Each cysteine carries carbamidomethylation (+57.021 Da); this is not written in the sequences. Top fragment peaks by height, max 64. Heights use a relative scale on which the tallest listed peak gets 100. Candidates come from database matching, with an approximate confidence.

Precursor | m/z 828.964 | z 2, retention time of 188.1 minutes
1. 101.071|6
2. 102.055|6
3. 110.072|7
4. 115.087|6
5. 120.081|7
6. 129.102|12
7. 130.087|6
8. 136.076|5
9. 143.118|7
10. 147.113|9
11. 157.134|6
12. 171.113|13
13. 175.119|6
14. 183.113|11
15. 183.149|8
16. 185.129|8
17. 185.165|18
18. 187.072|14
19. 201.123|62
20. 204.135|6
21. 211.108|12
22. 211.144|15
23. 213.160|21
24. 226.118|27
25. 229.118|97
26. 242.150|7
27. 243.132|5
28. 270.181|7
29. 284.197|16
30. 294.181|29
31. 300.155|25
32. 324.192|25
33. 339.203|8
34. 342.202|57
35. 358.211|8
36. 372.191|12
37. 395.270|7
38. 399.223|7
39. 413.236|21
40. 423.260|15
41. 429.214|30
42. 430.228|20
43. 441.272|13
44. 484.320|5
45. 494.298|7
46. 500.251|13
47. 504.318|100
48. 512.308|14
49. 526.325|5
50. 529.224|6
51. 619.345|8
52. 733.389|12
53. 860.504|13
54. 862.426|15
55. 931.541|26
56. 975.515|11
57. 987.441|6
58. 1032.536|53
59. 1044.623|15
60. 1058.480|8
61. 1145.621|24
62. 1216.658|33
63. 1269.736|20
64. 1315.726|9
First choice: EVLVALGLENDPLFK
Match confidence: secure, 99%
Modified residues: none; Calculated monoisotopic mass: 1655.9134 Da; Cleavages seen: 12 of 14; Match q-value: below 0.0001; Neutral mass: 1655.913 Da; Residues the ladder does not order: E1-V2, P12-L13
Annotation:
1. 101.071|6 [?]
2. 102.055|6 [a1]
3. 110.072|7 [?]
4. 115.087|6 [?]
5. 120.081|7 [F immonium]
6. 129.102|12 [y1-H2O]
7. 130.087|6 [y1-NH3]
8. 136.076|5 [?]
9. 143.118|7 [int. VA-CO]
10. 147.113|9 [y1]
11. 157.134|6 [int. AL-CO]
12. 171.113|13 [int. VA]
13. 175.119|6 [?]
14. 183.113|11 [?]
15. 183.149|8 [int. PL-CO]
16. 185.129|8 [int. AL]
17. 185.165|18 [int. VL-CO]
18. 187.072|14 [?]
19. 201.123|62 [a2]
20. 204.135|6 [?]
21. 211.108|12 [b2-H2O]
22. 211.144|15 [int. PL]
23. 213.160|21 [int. VL]
24. 226.118|27 [?]
25. 229.118|97 [b2]
26. 242.150|7 [int. ALG]
27. 243.132|5 [int. LE]
28. 270.181|7 [?]
29. 284.197|16 [int. LVA]
30. 294.181|29 [y2]
31. 300.155|25 [int. GLE]
32. 324.192|25 [b3-H2O]
33. 339.203|8 [?]
34. 342.202|57 [b3]
35. 358.211|8 [int. PLF]
36. 372.191|12 [?]
37. 395.270|7 [?]
38. 399.223|7 [?]
39. 413.236|21 [?]
40. 423.260|15 [b4-H2O]
41. 429.214|30 [?]
42. 430.228|20 [?]
43. 441.272|13 [b4]
44. 484.320|5 [?]
45. 494.298|7 [b5-H2O]
46. 500.251|13 [?]
47. 504.318|100 [y4]
48. 512.308|14 [b5]
49. 526.325|5 [?]
50. 529.224|6 [?]
51. 619.345|8 [y5]
52. 733.389|12 [y6]
53. 860.504|13 [?]
54. 862.426|15 [y7]
55. 931.541|26 [?]
56. 975.515|11 [y8]
57. 987.441|6 [?]
58. 1032.536|53 [y9]
59. 1044.623|15 [?]
60. 1058.480|8 [?]
61. 1145.621|24 [y10]
62. 1216.658|33 [y11]
63. 1269.736|20 [?]
64. 1315.726|9 [y12]

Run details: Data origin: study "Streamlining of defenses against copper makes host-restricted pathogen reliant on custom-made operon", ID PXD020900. The sample analysed here came from Bordetella bronchiseptica. The study examines how Bordetella species cope with copper excess. Bacteria grown in Stainer-Scholte medium with or without 2 mM CuSO4 were analysed by shotgun proteomics of soluble and insoluble fractions to find copper-induced proteins. Recorded for this sample: material: cells; medium: Stainer-Scholte medium. Peptides were generated by digestion with trypsin. The instrument used was Q Exactive.